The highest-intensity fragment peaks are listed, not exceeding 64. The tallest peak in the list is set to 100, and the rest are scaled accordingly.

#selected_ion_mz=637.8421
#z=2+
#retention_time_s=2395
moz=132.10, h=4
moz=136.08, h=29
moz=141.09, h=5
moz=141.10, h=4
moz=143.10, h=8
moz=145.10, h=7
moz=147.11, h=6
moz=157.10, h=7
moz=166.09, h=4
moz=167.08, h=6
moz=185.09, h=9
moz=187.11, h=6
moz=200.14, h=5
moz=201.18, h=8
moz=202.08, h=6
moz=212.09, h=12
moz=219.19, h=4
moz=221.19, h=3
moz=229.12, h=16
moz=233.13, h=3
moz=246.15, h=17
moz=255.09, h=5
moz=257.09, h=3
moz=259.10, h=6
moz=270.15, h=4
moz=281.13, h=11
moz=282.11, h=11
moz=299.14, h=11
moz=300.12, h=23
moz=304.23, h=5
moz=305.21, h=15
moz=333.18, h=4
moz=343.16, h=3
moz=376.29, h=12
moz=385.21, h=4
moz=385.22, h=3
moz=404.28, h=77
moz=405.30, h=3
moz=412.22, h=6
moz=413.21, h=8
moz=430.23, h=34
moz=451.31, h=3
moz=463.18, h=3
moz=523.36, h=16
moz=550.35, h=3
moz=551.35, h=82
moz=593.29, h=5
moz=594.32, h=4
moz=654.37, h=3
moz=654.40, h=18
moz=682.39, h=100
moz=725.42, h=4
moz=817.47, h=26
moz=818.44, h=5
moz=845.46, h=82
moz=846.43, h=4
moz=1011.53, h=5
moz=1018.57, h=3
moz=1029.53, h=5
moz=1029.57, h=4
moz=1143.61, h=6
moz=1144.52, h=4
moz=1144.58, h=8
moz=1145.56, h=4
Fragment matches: {"y1": 132.10, "y2": 246.15, "y3": 333.18, "y4": 430.23, "y5": 593.29, "b1": 404.28, "b2": 551.35, "b3": 682.39, "b4": 845.46, "b6": 1029.53, "y2-NH3": 229.12, "y4-H2O": 412.22, "y4-NH3": 413.21, "b6-H2O": 1011.53, "a1": 376.29, "a2": 523.36, "a3": 654.40, "a4": 817.47, "int PS-CO": 157.10, "int PS-H2O": 167.08, "int PS": 185.09, "int SN": 202.08, "int PSN-H2O": 281.13, "int PSN": 299.14, "imm. Y": 136.08, "cleaved tag": 305.21}
Likeliest peptide: [iTRAQ8plex]-VFMYPSNI - very high
Bonds covered: 7 of 7; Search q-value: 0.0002; Precursor neutral mass: 1273.670 Da

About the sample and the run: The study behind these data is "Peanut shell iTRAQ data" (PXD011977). The sample is from Arachis hypogaea. Sample conditions: run type: fraction series; material: shell; extract: high-pH reversed-phase peptide fraction; itraq channels: mixed treatment conditions. Protein cleavage by trypsin. The measurements were made on TripleTOF 5600.